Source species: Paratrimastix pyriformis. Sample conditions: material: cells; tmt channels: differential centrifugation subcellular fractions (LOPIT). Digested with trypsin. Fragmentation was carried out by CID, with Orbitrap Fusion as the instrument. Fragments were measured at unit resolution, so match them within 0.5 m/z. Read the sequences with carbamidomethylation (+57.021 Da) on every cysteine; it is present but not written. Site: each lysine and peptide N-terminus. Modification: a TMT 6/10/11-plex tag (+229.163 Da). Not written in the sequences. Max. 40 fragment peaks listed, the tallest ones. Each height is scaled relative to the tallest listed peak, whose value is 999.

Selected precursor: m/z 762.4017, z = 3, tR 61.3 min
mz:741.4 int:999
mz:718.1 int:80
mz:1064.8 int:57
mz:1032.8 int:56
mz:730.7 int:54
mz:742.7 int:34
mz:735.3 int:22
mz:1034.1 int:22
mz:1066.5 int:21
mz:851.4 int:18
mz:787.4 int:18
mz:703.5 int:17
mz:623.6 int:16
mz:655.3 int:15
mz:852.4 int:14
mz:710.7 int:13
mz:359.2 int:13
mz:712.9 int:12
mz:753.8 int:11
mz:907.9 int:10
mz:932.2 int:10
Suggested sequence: EICAGSETKPACM[+15.9949]K
Match confidence: 90%
Elemental formula: C87[13C]12H168N21[15N]3O30S3
Cleavages seen: 1 of 13
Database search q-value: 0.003
From protein: S1/P1 Nuclease (PAPYR_6817, A0ABQ8UEG6)
Order not shown by the fragments: E1-K9, P10-K14
Matched peaks: 718.1 [b9²⁺]